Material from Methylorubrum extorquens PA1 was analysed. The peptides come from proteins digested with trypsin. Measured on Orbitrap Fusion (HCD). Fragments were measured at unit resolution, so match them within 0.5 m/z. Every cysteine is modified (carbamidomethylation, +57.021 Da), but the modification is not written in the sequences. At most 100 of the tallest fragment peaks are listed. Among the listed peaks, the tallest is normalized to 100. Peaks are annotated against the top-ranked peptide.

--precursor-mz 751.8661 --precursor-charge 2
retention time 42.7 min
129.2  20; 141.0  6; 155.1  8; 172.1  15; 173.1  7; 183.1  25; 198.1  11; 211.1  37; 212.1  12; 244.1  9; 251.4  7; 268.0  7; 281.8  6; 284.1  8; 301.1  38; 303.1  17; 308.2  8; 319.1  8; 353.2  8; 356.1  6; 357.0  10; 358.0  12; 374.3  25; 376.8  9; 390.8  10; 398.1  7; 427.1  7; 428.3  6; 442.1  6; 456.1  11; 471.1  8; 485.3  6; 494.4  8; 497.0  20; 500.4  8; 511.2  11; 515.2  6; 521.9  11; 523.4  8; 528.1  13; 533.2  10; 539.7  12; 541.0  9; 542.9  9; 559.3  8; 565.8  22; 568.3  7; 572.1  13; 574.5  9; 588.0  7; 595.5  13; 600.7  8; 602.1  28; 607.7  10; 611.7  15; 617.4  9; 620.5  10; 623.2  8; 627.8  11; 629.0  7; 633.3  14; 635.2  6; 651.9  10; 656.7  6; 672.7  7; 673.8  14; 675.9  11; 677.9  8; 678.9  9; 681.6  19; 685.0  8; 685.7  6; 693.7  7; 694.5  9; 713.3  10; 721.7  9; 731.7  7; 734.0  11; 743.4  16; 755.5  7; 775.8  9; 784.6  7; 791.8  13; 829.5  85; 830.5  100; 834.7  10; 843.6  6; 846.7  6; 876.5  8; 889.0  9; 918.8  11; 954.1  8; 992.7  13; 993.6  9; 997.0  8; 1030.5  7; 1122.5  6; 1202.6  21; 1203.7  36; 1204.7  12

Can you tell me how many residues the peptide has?
Length: 14 residues.

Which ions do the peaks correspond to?
y2 = 303.1, y6 = 633.3, y8 = 829.5, y11 = 1202.6, b2 = 172.1, b3 = 301.1, b4 = 398.1, b5 = 511.2, y5-NH3 = 515.2, b2-NH3 = 155.1, b3-NH3 = 284.1, b5-NH3 = 494.4

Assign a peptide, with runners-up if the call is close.
- NGEPLYPVTGGDQR (0.99)

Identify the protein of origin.
DUF4159 domain-containing protein (KEC54_08460, A0AAX3WLJ7), residues 895 to 908.